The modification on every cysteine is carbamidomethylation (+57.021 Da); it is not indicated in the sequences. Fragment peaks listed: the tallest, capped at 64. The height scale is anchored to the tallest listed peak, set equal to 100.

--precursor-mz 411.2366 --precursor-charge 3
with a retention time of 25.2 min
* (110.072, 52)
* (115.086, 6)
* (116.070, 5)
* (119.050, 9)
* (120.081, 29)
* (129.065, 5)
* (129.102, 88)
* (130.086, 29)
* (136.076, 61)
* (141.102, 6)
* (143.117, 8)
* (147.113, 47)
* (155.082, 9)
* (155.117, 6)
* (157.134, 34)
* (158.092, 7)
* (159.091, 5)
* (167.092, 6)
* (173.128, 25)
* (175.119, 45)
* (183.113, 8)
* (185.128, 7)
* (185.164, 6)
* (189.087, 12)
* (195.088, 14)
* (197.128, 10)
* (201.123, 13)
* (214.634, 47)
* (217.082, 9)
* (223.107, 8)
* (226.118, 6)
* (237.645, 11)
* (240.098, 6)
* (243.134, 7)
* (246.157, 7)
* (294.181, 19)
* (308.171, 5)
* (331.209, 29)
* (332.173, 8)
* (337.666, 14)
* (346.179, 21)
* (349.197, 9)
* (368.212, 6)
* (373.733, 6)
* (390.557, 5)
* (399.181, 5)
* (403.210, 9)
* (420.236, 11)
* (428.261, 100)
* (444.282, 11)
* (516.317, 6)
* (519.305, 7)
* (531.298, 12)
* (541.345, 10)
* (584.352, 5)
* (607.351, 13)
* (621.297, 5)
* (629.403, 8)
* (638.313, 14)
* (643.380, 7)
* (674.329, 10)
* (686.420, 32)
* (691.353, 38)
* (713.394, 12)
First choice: (+26.02)-KGHAVGDIPGVR [low, 60%]
Measured neutral mass: 1230.688 Da
Identified fragments: 428.261: y4+ | 110.072: immonium H | 214.634: y4++ | 175.119: y1+ | 691.353: b7+ | 331.209: y3+ | 346.179: b7++ | 337.666: b7-NH3++ | 713.394: y7+ | 420.236: b4+ | 541.345: y5+ | 674.329: b7-NH3+ | 403.210: b4-NH3+ | 349.197: b3+ | 332.173: b3-NH3+ | 158.092: y1-NH3+ | 519.305: b5+ | 155.117: b1+ | 308.171: int. HAV

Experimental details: The sample is from Homo sapiens. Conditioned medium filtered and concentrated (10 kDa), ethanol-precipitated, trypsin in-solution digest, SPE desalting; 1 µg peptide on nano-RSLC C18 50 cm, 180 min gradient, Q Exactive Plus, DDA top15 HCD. Recorded for this sample: strain: LN308 glioblastoma cell line; material: conditioned medium (secretome); medium: serum-free DMEM; extract: ethanol-precipitated proteins, tryptic digest. The proteins underwent trypsin digestion. Fragmentation was done with HCD.